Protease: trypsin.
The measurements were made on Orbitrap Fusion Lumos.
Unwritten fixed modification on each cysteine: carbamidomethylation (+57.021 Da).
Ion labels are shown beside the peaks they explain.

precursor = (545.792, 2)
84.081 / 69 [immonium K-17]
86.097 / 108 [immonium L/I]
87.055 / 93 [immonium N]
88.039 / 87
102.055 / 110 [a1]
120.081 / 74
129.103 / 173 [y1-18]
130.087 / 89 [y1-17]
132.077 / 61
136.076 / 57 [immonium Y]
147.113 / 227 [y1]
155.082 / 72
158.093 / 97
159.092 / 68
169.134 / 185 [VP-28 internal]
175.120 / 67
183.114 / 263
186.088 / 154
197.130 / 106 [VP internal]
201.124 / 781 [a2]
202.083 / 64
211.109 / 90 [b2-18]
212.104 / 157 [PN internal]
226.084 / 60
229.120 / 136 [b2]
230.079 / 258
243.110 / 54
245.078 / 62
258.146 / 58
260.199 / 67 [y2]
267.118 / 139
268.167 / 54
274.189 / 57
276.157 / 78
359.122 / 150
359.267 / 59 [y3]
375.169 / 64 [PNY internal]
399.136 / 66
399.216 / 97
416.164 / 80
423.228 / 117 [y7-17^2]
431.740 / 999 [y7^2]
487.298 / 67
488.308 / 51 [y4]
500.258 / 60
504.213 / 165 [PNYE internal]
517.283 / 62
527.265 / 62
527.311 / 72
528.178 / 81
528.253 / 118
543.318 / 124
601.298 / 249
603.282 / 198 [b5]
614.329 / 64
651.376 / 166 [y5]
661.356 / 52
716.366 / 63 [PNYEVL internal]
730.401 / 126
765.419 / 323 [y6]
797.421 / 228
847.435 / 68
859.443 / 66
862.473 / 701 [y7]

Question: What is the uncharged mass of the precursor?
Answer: 1089.569 Da; that is (m/z − 1.00728) times 2.

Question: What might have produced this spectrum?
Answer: EVPNYEVLK - 99%

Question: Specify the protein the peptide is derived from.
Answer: cysteine-S-conjugate beta-lyase (lcs, B9X1L2), residues 308 to 316; number of other genes with the same peptide: 5.